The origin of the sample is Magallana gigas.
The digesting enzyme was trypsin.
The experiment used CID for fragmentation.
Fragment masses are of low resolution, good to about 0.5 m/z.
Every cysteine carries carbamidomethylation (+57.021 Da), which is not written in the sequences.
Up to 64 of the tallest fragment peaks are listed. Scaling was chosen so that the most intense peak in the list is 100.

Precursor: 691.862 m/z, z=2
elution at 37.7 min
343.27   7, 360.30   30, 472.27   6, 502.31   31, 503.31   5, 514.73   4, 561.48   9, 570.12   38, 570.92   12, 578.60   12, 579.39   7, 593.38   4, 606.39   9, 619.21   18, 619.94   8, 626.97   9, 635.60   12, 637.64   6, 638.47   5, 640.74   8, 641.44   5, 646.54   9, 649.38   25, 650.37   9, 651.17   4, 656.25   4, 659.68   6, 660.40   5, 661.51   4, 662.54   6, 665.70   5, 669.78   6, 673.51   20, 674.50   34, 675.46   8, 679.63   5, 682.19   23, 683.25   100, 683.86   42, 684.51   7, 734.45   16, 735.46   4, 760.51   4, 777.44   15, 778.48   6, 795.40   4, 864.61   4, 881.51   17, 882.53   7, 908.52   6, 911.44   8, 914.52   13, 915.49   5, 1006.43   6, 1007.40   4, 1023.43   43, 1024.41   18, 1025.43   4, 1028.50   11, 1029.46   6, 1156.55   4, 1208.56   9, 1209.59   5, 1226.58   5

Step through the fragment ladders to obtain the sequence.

The 2+ precursor ion, m/z 691.862, has neutral mass 1381.709 Da.

y-ion ladder, read starting at the C-terminus, from H2O plus a proton (19.018):
y(n) 502.31: +483.29 = a gap (residues unknown)
y(n) 649.38: +147.07 = F
y(n) 777.44: +128.06 = K/Q
y(n) 914.52: +137.08 = H
y(n) 1028.50: +113.98 = N
y(n) 1156.55: +128.05 = K/Q
From: last y ion; to: whole peptide (MH+); difference: 226.17 = possibly E + P, or L/I + L/I (order not shown)

Here is the b series, read from the N-terminus and starting from a proton (1.007):
b(n) 606.39: +605.38 = a gap (residues unknown)
b(n) 734.45: +128.06 = K/Q
b(n) 881.51: +147.06 = F
b(n) 1208.56: +327.05 = a gap (residues unknown)
From the last b ion to the whole peptide (MH+, less water): 156.15 = R

Partial sequence: [226.17 Da](K/Q)NH(K/Q)F[327.05 Da]R.

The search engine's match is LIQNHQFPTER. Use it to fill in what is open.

The gap of 226.17 is LI, calculated 226.168.
The gap of 327.05 is PTE, calculated 327.143.
The peptide's calculated mass is 1381.710 Da.

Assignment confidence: 99%
Explained peaks: 502.31 is y4; 503.31 is y4 M+1; 606.39 is b5; 635.60 is y10²⁺; 649.38 is y5; 650.37 is y5 M+1; 683.25 is p-H2O²⁺; 734.45 is b6; 735.46 is b6 M+1; 777.44 is y6; 778.48 is y6 M+1; 881.51 is b7; 882.53 is b7 M+1; 914.52 is y7; 915.49 is y7 M+1; 1028.50 is y8; 1029.46 is y8 M+1; 1156.55 is y9; 1208.56 is b10; 1209.59 is b10 M+1